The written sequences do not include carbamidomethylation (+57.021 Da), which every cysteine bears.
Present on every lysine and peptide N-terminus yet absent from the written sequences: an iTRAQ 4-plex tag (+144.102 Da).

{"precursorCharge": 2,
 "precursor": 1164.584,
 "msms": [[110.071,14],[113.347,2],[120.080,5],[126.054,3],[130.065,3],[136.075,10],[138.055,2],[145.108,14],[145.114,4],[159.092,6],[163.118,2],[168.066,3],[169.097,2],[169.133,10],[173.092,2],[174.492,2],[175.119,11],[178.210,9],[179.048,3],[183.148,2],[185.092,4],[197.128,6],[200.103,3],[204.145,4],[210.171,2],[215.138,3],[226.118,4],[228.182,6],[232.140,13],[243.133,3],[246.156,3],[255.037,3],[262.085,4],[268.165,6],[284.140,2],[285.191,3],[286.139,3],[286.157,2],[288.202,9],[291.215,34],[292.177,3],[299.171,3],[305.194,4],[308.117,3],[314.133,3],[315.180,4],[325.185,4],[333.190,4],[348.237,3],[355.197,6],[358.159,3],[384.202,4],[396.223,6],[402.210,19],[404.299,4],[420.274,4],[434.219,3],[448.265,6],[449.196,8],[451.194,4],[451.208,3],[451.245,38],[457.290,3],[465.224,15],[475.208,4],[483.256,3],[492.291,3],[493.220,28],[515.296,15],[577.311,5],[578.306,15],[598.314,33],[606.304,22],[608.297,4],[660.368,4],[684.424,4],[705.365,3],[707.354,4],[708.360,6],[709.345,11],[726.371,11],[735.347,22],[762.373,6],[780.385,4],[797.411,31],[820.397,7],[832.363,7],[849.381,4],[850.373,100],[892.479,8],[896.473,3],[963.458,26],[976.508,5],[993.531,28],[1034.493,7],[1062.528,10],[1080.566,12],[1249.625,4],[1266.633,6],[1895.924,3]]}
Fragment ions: 291.215: y_1 | 451.245: y_2 | 598.314: y_3 | 726.371: y_4 | 797.411: y_5 | 896.473: y_6 | 993.531: y_7 | 1080.566: y_8 | 1266.633: y_9 | 232.140: b_1 | 333.190: b_2 | 493.220: b_3 | 606.304: b_4 | 735.347: b_5 | 850.373: b_6 | 963.458: b_7 | 1062.528: b_8 | 434.219: y_2-NH3 | 708.360: y_4-H2O | 709.345: y_4-NH3 | 780.385: y_5-NH3 | 976.508: y_7-NH3 | 1249.625: y_9-NH3 | 315.180: b_2-H2O | 475.208: b_3-H2O | 832.363: b_6-H2O | 204.145: a_1 | 305.194: a_2 | 465.224: a_3 | 578.306: a_4 | 707.354: a_5 | 169.133: PV-CO internal | 185.092: SP internal | 197.128: PV internal | 200.103: AQ internal | 215.138: LE-CO internal | 243.133: LE internal | 262.085: TC internal | 268.165: PVA internal | 286.157: VW internal | 299.171: VAQ internal | 355.197: SPVA internal | 358.159: LED internal | 396.223: PVAQ internal | 120.080: imm F | 159.092: imm W | 145.108: whole tag
Candidate peptides: {"STCLEDLVWSPVAQFCK": "near certain"}
Formula: C98[13C]6H162N24[15N]2O30S2
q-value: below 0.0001
Organism: Mus musculus
Neutral mass: 2327.153 Da

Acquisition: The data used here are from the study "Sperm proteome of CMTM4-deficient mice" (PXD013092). Origin (species): Mus musculus. Experimental condition: material: sperm; itraq mix: Cmtm4 knockout and wild type. The protein sample was treated with trypsin for digestion. These spectra were measured on Q Exactive.